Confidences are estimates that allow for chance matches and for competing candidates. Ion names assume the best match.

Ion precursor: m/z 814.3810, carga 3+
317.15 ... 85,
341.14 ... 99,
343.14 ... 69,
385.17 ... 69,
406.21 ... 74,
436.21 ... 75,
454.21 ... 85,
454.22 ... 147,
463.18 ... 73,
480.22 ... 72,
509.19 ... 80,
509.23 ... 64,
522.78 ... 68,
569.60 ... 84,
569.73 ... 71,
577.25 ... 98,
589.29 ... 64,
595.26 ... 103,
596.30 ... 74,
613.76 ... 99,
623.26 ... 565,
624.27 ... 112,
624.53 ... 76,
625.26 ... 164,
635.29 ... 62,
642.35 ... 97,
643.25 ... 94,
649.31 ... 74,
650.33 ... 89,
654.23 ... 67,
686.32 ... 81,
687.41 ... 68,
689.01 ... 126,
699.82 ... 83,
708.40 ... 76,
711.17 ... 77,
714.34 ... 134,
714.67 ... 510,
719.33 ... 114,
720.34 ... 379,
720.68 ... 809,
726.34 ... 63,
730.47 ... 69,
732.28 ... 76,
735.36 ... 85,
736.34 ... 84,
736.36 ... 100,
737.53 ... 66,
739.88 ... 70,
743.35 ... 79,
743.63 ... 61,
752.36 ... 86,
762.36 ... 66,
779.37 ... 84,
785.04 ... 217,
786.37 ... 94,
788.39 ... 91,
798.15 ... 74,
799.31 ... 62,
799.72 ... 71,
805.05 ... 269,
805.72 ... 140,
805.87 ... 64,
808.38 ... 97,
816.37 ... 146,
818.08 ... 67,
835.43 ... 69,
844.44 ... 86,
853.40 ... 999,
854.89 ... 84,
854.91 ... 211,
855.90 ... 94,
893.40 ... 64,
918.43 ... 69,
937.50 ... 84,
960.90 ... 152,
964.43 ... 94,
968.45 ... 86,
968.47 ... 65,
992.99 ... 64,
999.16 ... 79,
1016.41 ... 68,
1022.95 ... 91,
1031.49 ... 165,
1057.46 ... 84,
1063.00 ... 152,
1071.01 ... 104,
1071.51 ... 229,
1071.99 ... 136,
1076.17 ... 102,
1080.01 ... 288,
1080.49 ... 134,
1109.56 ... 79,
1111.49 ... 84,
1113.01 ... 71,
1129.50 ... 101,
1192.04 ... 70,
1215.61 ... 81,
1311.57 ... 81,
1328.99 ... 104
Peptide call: unassigned

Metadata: Sample details: organism: Macaca fascicularis; material: sperm. Proteins were cut into peptides with trypsin. Which instrument? timsTOF Pro.